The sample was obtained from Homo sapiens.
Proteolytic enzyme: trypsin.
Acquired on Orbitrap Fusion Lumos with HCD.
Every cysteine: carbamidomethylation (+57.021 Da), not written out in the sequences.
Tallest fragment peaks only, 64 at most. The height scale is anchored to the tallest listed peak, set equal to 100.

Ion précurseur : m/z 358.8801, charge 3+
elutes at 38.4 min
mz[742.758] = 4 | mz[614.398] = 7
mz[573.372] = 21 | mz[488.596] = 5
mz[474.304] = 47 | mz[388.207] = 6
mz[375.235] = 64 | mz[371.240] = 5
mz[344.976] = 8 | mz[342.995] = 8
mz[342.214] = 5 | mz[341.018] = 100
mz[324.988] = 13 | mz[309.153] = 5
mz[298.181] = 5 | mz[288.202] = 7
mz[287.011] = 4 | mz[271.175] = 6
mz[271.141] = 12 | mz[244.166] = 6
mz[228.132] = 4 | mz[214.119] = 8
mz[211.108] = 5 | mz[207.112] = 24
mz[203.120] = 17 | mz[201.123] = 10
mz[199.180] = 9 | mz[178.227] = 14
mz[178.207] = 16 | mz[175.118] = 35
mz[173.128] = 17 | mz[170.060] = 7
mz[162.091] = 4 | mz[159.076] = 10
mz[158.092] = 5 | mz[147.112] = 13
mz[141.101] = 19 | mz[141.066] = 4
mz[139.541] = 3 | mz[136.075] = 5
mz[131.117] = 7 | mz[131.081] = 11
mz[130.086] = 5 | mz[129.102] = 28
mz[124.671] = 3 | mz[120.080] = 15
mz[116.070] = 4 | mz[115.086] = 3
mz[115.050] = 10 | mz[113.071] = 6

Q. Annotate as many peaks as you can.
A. y3 (375.235), y4 (474.304), y1 (175.118), y5 (573.372), a2 (131.081), b2 (159.076), y2 (288.202), y2-NH3 (271.175), y1-NH3 (158.092), b2-H2O (141.066)

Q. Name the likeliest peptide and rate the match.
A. GTTK(gg)VVSIR
Match confidence: very high

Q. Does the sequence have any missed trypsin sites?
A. No.

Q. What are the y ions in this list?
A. y1, y2, y3, y4 and y5.

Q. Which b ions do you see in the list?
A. b2.

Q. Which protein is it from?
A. Zinc finger MYM-type protein 3 (ZMYM3, Q14202), residues 1248 to 1256.